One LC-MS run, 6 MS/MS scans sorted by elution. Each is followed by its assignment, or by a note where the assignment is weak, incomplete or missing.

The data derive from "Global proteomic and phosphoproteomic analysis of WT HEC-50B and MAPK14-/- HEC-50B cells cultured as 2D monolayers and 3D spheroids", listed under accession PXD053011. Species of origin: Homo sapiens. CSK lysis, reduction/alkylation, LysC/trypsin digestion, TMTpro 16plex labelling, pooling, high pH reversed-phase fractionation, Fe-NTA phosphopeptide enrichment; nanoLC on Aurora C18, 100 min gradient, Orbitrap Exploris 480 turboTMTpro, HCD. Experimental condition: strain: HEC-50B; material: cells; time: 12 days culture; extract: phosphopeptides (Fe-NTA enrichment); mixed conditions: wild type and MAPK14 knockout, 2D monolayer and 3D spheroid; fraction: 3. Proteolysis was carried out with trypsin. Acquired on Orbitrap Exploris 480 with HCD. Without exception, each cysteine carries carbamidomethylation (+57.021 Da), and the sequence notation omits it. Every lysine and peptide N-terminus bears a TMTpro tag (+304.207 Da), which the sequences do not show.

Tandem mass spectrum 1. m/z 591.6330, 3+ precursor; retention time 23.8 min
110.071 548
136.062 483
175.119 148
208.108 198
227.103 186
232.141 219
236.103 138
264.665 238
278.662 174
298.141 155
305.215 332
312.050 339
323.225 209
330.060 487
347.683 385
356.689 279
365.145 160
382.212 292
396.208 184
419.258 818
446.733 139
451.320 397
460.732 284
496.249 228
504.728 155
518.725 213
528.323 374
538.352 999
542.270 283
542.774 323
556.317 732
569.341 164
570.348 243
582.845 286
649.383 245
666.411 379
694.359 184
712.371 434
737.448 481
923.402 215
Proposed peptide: NHSS(ph)PEAQSK
Posterior probability: 70%
Other contenders: NHS(ph)SPEAQSK (confidence 30%)
The site of the modification is ambiguous.
Fragment assignments, taking the likeliest candidate: 451.320 is y1 +K, 538.352 is y2 +S, 666.411 is y3 +Q, 737.448 is y4 +A, 419.258 is b1 +N, 556.317 is b2 +H, 278.662 is b2²⁺, 518.725 is b6²⁺, 649.383 is y3-NH3, 712.371 is b4-H3PO4, 356.689 is b4-H3PO4²⁺, 528.323 is a2, 227.103 is int(PE), 298.141 is int(PEA), 110.071 is immonium H, 305.215 is tag ion

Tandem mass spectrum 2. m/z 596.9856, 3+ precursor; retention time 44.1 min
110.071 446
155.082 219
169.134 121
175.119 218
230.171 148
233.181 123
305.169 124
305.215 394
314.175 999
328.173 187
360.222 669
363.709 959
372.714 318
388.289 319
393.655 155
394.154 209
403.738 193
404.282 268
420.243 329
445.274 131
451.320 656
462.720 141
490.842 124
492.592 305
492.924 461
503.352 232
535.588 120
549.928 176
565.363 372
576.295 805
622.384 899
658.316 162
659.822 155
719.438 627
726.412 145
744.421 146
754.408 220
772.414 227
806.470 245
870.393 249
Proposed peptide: DSS(ph)PVLSPGNK
Posterior probability: 80%
Other contenders: DS(ph)SPVLSPGNK (confidence 15%)
The site of the modification is ambiguous.
Fragment assignments, taking the likeliest candidate: 451.320 is y1 +K, 565.363 is y2 +N, 622.384 is y3 +G, 719.438 is y4 +P, 360.222 is y4²⁺, 806.470 is y5 +S, 403.738 is y5²⁺, 420.243 is b1 +D, 870.393 is b5, 576.295 is b3-H3PO4, 772.414 is b5-H3PO4, 155.082 is int(PG), 305.215 is tag ion

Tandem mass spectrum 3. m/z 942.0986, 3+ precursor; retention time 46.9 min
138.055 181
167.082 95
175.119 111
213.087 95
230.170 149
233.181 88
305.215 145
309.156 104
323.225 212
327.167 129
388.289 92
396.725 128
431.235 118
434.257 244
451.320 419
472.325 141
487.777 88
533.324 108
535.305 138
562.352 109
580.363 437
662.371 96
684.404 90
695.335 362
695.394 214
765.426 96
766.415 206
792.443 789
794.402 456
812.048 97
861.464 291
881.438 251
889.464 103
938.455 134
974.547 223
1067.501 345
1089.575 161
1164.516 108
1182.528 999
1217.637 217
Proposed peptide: ETCVSGEDPTQGADLS(ph)PDEK via the M+1 peak
Posterior probability: 70%
Other contenders: ETCVSGEDPTQ(deam)GADLS(ph)PDEK (confidence 30%)
A deamidated peptide is hard to tell from a heavier isotope of the unmodified one.
Fragment assignments, taking the likeliest candidate: 451.320 is y1 +K, 580.363 is y2 +E, 695.394 is y3 +D, 792.443 is y4 +P, 396.725 is y4²⁺, 434.257 is b1 +E, 535.305 is b2 +T, 695.335 is b3 +C, 794.402 is b4 +V, 881.438 is b5 +S, 938.455 is b6 +G, 1067.501 is b7 +E, 1182.528 is b8 +D, 562.352 is y2-H2O, 861.464 is y5-H3PO4, 431.235 is y5-H3PO4²⁺, 974.547 is y6-H3PO4, 487.777 is y6-H3PO4²⁺, 1089.575 is y7-H3PO4, 1217.637 is y9-H3PO4, 1164.516 is b8-H2O, 766.415 is a4, 213.087 is int(DP), 309.156 is int(PTQ-H2O), 327.167 is int(PTQ), 305.215 is tag ion

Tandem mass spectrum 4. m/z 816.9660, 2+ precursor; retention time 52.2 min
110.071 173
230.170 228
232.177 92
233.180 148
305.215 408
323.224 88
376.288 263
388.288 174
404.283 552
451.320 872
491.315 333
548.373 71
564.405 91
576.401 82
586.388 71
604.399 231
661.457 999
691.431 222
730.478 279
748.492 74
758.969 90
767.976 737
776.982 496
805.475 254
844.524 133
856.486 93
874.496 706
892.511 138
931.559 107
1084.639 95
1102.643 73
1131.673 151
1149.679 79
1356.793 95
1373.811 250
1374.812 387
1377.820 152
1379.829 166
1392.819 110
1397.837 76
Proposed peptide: VSLSNS(ph)PIK
Posterior probability: 99%
Other contenders: -
Formula: C57[13C]14H124N13[15N]4O23P
Fragment assignments: 451.320 is y1 +K, 564.405 is y2 +I, 661.457 is y3 +P, 404.283 is b1 +V, 491.315 is b2 +S, 604.399 is b3 +L, 691.431 is b4 +S, 805.475 is b5 +N, 730.478 is y4-H3PO4, 844.524 is y5-H3PO4, 931.559 is y6-H3PO4, 1131.673 is y8-H3PO4, 586.388 is b3-H2O, 874.496 is b6-H3PO4, 1084.639 is b8-H3PO4, 376.288 is a1, 576.401 is a3, 767.976 is precursor-H3PO4²⁺, 305.215 is tag ion

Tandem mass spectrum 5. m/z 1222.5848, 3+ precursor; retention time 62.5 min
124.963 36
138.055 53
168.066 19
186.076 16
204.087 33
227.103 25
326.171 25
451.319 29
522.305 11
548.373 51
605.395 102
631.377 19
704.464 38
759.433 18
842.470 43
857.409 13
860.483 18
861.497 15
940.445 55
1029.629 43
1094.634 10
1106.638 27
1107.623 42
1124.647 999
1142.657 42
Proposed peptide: TGS(ph)VQTPPDLES(ph)SEEVDAAEGAPEVVGPK via the M+2 peak
Posterior probability: 30%
Other contenders: TGS(ph)VQTPPDLESS(ph)EEVDAAEGAPEVVGPK via the M+2 peak (confidence 25%); TGS(ph)VQT(ph)PPDLESSEEVDAAEGAPEVVGPK via the M+2 peak (confidence 15%); T(ph)GSVQTPPDLES(ph)SEEVDAAEGAPEVVGPK via the M+2 peak (confidence 5%); another sequence or form (confidence 25%)
The site of the modification is ambiguous.
Fragment assignments, taking the likeliest candidate: 451.319 is y1 +K, 548.373 is y2 +P, 605.395 is y3 +G, 704.464 is y4 +V, 1029.629 is y7 +PEV, 857.409 is b5, 631.377 is b4-H3PO4, 759.433 is b5-H3PO4, 860.483 is b6-H3PO4, 940.445 is b6-H2O, 326.171 is int(PDL)

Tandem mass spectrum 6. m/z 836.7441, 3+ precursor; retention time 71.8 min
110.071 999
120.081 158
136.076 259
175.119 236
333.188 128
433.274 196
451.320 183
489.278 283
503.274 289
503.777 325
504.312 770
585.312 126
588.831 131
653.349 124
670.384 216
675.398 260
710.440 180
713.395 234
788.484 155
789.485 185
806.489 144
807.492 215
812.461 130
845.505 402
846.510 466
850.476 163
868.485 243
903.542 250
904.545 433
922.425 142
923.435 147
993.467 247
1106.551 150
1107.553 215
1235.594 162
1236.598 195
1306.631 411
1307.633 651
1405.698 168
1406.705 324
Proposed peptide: GAAPS(ph)PTHVAELATMEVESAR
Posterior probability: 95%
Other contenders: -
Formula: C97[13C]7H172N27[15N]2O38PS
Fragment assignments: 175.119 is y1 +R, 333.188 is y3 +SA, 922.425 is y8, 993.467 is y9 +A, 1106.551 is y10 +L, 1235.594 is y11 +E, 1306.631 is y12 +A, 1405.698 is y13 +V, 433.274 is b2 +GA, 504.312 is b3 +A, 670.384 is b5-H3PO4, 868.485 is b7-H3PO4, 503.274 is b8-H3PO4²⁺, 110.071 is immonium H, 503.777 is b8-H3PO4²⁺+i, 923.435 is y8+i, 1236.598 is y11+i, 1307.633 is y12+i